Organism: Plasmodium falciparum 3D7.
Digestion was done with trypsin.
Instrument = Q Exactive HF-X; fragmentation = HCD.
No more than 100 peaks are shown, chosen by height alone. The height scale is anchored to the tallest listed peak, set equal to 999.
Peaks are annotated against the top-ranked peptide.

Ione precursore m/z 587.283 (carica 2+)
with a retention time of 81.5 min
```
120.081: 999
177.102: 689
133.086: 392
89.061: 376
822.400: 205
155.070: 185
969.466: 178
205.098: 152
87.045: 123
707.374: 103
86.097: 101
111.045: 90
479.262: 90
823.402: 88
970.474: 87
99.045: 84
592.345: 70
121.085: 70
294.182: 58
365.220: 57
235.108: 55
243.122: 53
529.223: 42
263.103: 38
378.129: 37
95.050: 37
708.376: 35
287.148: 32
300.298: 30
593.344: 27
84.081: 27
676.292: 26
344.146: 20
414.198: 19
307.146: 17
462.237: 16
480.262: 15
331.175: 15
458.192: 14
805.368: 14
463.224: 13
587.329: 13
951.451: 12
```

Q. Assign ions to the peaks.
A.
- y2 +FK, 294.182
- y3 +A, 365.220
- y4 +N, 479.262
- y5 +I, 592.345
- y6 +D, 707.374
- y7 +D, 822.400
- y8 +F, 969.466
- b2 +GF, 205.098
- y4-NH3, 462.237
- y7-NH3, 805.368
- y8-H2O, 951.451
- a2, 177.102
- int(FD-CO), 235.108
- int(FD), 263.103
- int(DDI), 344.146
- int(FDD), 378.129
- int(DINA), 414.198
- int(DDIN), 458.192
- imm K-NH3, 84.081
- imm L/I, 86.097
- imm F, 120.081
- imm F iso1, 121.085
- y4 iso1, 480.262
- y5 iso1, 593.344
- y6 iso1, 708.376
- y7 iso1, 823.402
- y8 iso1, 970.474

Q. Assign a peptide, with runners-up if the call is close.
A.
#1 GFFDDINAFK 99%

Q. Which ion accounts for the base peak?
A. The signal at m/z 120.081 is annotated imm F: the immonium ion of phenylalanine.